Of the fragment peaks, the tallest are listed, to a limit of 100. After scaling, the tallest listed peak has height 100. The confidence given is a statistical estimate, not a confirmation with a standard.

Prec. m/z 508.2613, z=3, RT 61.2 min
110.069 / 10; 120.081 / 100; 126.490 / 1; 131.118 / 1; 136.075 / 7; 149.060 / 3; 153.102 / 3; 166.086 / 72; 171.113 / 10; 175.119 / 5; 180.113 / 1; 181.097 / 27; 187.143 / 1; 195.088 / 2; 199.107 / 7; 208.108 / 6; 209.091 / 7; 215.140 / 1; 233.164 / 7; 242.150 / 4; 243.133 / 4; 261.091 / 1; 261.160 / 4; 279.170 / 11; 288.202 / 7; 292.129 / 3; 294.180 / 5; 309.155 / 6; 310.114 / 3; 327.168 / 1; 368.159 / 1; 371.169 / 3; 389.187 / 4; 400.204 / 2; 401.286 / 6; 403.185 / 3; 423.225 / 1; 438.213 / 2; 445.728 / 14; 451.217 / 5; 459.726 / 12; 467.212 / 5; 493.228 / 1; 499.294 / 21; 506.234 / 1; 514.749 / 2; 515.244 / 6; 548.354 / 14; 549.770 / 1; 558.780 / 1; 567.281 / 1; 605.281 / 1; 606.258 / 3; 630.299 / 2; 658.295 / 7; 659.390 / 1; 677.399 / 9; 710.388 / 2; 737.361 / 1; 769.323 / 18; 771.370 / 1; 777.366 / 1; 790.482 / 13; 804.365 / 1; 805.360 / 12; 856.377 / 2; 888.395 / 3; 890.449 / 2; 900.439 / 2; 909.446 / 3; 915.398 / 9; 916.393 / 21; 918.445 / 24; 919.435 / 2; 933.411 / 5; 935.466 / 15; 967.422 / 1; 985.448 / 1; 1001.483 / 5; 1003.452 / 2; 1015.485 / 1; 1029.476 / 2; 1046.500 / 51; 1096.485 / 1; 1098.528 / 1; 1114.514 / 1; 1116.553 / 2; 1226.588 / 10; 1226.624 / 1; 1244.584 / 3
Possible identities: {"HGDKGYFIQPTIF": 0.99}
Mods: none; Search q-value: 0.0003; From protein: Aldehyde dehydrogenase (SMACR_08869, A0A8S8ZEQ2); Taxon: Sordaria macrospora; Precursor neutral mass: 1521.762 Da; Residues the ladder does not order: H1-G2, G5-Y6, P10-T11
Assignments: 110.069 [H immonium], 120.081 [F immonium], 136.075 [Y immonium], 166.086 [y1], 171.113 [int(PT-CO)], 181.097 [int(PT-H2O)], 187.143 [int(TI-CO)], 195.088 [b2], 199.107 [int(PT)], 215.140 [int(TI)], 242.150 [int(IQ)], 261.160 [y2-H2O], 279.170 [y2], 309.155 [int(QPT-H2O)], 310.114 [b3], 327.168 [int(QPT)], 368.159 [int(GYF)], 403.185 [b7++], 438.213 [b4], 451.217 [b8-NH3++], 459.726 [b8++], 514.749 [b9-H2O++], 515.244 [b9-NH3++], 630.299 [a6], 658.295 [b6], 777.366 [a7], 805.360 [b7], 890.449 [a8], 900.439 [b8-H2O], 918.445 [b8], 1029.476 [b9-NH3], 1046.500 [b9], 1226.588 [b11-H2O]

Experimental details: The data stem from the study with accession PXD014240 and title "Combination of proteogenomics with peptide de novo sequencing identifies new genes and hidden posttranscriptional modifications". The material is from Sordaria macrospora. Conditions of this sample: strain: R19027 (wild type); genotype: wild type; genome: PRJNA391581; material: mycelium; time: 7 days; medium: BMM liquid medium; method: trypsin digestion, pH 8. Enzymatic digestion was performed using trypsin.